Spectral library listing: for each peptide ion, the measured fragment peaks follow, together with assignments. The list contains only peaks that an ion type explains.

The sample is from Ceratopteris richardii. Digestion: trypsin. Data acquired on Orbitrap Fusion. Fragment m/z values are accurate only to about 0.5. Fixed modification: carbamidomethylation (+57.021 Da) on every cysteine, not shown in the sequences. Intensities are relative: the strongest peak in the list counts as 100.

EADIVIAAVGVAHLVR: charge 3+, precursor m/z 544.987
383.18 16 b8-H2O++
411.24 19 b4-H2O
412.29 4 b4-H2O M+1
425.86 5 y8++
497.02 20 y10++
553.47 36 y11++
602.98 100 y12++
694.34 8 y6
717.43 8 y14++
751.43 6 y7
Estimated probability: 0.99

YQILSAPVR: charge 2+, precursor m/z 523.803
275.03 9 b2-NH3
292.06 63 b2
371.21 16 y3
405.15 39 b3
442.28 16 y4 or y8++
529.26 10 y5
587.26 8 b5-H2O
642.31 70 y6
643.39 22 y6 M+1
755.40 100 y7
756.39 44 y7 M+1
Estimated probability: 0.99

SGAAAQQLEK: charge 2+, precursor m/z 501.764
216.11 22 b3
276.13 18 y2
287.19 19 b4
358.15 31 b5
429.69 37 y8++
486.24 18 b6
492.54 100 p-H2O++
517.35 22 y4
645.25 34 y5
716.37 53 y6
717.31 15 y6 M+1
727.36 26 b8
787.41 21 y7
856.41 13 b9
Estimated probability: 0.99

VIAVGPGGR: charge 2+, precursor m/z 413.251
185.14 25 a2
213.10 32 b2
284.22 15 b3
307.22 7 y7++
355.25 10 a4
363.81 3 y8++
383.18 32 b4
384.23 4 b4 M+1
386.21 14 y4
387.17 3 y4 M+1
440.22 11 b5
441.17 3 b5 M+1
443.18 53 y5
444.11 9 y5 M+1
542.26 19 y6
543.26 6 y6 M+1
613.31 100 y7
614.28 47 y7 M+1
Estimated probability: 0.99

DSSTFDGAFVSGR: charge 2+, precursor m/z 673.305
319.16 24 y3
520.31 43 b5-H2O
565.40 50 y5
572.35 38 y11++
653.21 30 b6
664.05 100 p-H2O++
693.42 30 y7
763.36 28 b8-H2O
808.37 35 y8
955.62 44 y9
956.67 20 y9 M+1
Estimated probability: 0.99